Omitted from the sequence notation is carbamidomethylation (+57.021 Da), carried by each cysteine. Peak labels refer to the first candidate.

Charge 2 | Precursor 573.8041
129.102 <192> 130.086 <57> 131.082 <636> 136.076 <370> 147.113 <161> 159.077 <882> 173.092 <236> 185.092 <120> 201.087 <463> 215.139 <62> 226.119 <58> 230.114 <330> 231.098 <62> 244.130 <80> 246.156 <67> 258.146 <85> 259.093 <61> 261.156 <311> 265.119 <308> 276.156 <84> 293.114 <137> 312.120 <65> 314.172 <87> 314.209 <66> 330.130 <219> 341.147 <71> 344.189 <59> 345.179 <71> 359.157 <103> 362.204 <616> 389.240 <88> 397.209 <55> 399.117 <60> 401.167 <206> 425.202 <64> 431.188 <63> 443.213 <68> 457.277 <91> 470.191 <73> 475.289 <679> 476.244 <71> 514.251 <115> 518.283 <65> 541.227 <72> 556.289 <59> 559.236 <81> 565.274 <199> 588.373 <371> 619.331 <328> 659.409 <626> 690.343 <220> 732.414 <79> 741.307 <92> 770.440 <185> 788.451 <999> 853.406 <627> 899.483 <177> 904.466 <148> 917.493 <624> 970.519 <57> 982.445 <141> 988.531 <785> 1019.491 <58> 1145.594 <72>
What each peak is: 129.102 is y1-H2O+, 130.086 is y1-NH3+, 131.082 is a2+, 147.113 is y1+, 159.077 is b2+, 173.092 is internal AE-CO, 201.087 is internal AE, 215.139 is internal LT, 230.114 is b3+, 231.098 is internal EE-CO, 244.130 is y2-NH3+, 259.093 is internal EE, 261.156 is y2+, 312.120 is internal AEE-H2O, 314.172 is internal EAI, 330.130 is internal AEE, 341.147 is b4-H2O+, 344.189 is y3-H2O+, 345.179 is y3-NH3+, 359.157 is b4+, 362.204 is y3+, 401.167 is internal AAEE, 443.213 is internal EEAI, 457.277 is y4-H2O+, 470.191 is b5-H2O+, 475.289 is y4+, 541.227 is b6-H2O+, 559.236 is b6+, 588.373 is y5+, 659.409 is y6+, 770.440 is y7-H2O+, 788.451 is y7+, 899.483 is y8-H2O+, 917.493 is y8+, 970.519 is y9-H2O+, 988.531 is y9+
Possible identities:
1. SAAEEAILTNK (prob. 99%)
Mods: none
Share of listed intensity explained: 72%
Cleavages seen: 9 of 10
Protein: Uncharacterized protein (g.27094, A0A1B6F5Q6)
Location: 550-560
Precursor neutral mass: 1145.594 Da
Stretches of unproven order: S1-A2
Probably co-isolated: YEYDVTEAR, 2+, precursor 573.26. Ions: 246.156 is y2+, 293.114 is b2+, 476.244 is y4+, 690.343 is y6+, 853.406 is y7+, 982.445 is y8+

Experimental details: The sample: organism: Cuerna striata; material: spermatostyles (pooled from several males); extract: SDS-PAGE gel slice, in-gel tryptic digest; fraction: gel slice 2. The sample was digested using trypsin. Instrument: Orbitrap Fusion Lumos.